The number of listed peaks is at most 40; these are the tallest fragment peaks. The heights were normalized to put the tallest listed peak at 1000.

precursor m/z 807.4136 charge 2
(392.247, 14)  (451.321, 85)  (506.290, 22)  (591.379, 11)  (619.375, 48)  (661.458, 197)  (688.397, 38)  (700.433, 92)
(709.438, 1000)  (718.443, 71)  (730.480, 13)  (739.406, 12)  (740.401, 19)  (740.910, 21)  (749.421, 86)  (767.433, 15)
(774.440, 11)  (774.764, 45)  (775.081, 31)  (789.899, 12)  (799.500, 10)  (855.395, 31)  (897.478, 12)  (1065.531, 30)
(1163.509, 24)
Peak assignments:
m/z 661.458: y3
m/z 451.321: y1
m/z 619.375: b3
m/z 688.397: b4-H3PO4
m/z 855.395: b5-H3PO4
m/z 1065.531: b7-H3PO4
m/z 1163.509: b7
m/z 506.290: b2
m/z 392.247: b1
m/z 730.480: y4-H3PO4
m/z 897.478: y5-H3PO4
m/z 591.379: a3
Candidate: (+304.21)-SNLS(+79.97)S(+79.97)PIK(+304.21)
ID confidence: very strong
Modifications: a TMTpro tag on the N-terminus, phosphorylation on S4, phosphorylation on S5 and a TMTpro tag on K8
Chemical formula: C52[13C]14H116N12[15N]4O25P2
Calculated monoisotopic mass: 1612.8124 Da
Precursor error: +0.2 ppm
Bond coverage: 5 of 7
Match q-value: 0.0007
Taxon: Plasmodium falciparum
Residues the ladder does not order: P6-I7

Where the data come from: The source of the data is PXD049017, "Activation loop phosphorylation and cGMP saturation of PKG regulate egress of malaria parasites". The biological source of the sample is Plasmodium falciparum 3D7. The sample: strain: 3D7; material: schizonts; treatment: compound 2 for 2 h then washout for 15 min; extract: phosphopeptides (SMOAC TiO2 and Fe-NTA), high pH reversed-phase fraction; tmt mix: PKG-GFP control, pkg T695A and pkg T695E lines (rapamycin treated), 3 biological x 2 technical replicates; fraction: 4. enzyme=trypsin. Data were collected with CID fragmentation on Orbitrap Eclipse.